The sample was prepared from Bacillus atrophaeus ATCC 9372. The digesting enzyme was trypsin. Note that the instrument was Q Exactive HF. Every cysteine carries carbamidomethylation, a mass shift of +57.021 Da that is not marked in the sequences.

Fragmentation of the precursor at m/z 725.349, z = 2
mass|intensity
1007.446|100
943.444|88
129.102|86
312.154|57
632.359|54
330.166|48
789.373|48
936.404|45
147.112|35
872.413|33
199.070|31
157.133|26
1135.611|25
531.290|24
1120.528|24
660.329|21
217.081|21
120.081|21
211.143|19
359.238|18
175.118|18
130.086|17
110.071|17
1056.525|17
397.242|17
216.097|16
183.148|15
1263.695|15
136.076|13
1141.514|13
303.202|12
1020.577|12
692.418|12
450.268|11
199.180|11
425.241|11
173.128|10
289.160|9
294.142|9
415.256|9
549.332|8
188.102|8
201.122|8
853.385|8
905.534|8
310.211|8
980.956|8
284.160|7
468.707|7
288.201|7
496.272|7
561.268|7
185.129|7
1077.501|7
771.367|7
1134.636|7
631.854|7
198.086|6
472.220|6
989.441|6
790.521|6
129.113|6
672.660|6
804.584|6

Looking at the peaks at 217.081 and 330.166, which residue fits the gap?
The separation is 113.085, consistent with leucine or isoleucine (L/I) at residue mass 113.084.

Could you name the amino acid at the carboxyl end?
Arginine (R).

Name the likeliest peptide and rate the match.
ESLIAM(+15.99)EEGDALR (firm)

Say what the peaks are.
175.118 (y1 +R); 288.201 (y2 +L); 359.238 (y3 +A); 531.290 (y5 +GD); 660.329 (y6 +E); 789.373 (y7 +E); 936.404 (y8 +M(+15.99)); 468.707 (y8 2+); 1007.446 (y9 +A); 1120.528 (y10 +I); 217.081 (b2 +ES); 330.166 (b3 +L); 771.367 (y7-H2O); 872.413 (y8-CH4SO); 943.444 (y9-CH4SO); 989.441 (y9-H2O); 1056.525 (y10-CH4SO); 199.070 (b2-H2O); 312.154 (b3-H2O); 425.241 (b4-H2O); 496.272 (b5-H2O); 129.113 (imm R)

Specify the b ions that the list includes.
b2 and b3.